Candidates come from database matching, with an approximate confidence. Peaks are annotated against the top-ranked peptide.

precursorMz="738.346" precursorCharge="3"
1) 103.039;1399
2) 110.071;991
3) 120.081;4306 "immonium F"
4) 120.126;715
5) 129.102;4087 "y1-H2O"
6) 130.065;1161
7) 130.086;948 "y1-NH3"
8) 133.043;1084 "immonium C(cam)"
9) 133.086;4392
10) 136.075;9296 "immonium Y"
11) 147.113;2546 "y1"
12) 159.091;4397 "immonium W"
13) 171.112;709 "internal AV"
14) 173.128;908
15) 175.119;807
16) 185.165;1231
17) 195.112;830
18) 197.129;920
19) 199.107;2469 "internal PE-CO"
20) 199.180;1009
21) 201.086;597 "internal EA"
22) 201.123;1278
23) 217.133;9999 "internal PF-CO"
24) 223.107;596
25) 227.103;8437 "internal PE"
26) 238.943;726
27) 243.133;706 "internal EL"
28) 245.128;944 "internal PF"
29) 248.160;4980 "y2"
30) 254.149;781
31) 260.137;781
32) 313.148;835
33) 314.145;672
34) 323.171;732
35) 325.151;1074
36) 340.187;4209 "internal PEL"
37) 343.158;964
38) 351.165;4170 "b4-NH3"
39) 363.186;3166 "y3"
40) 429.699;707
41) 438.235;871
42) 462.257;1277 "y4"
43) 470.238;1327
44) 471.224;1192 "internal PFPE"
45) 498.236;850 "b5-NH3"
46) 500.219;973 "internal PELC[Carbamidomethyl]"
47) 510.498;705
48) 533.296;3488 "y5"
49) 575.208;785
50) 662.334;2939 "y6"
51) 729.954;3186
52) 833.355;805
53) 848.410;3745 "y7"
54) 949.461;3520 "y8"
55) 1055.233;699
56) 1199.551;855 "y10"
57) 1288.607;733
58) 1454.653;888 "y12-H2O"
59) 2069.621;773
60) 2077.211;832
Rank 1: QAAPFPELC[Carbamidomethyl]SYTWEAVDTK
Probability: 99%
Formula: C100H145N23O32S
Theoretical neutral mass: 2212.0147 Da
Intensity explained: 72%
Protein: Cation-independent mannose-6-phosphate receptor (IGF2R, P11717)
Location: 41-59
Observed mass: 2212.016 Da
Residues whose order the peaks leave open: Q1-C9, S10-Y11

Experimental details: The sample analysed here came from Homo sapiens. The sample: strain: SW480; material: colon carcinoma cells; treatment: KP1537; extract: cytoplasmic fraction; method: shotgun LC-MS/MS, Q Exactive. Acquired with HCD fragmentation.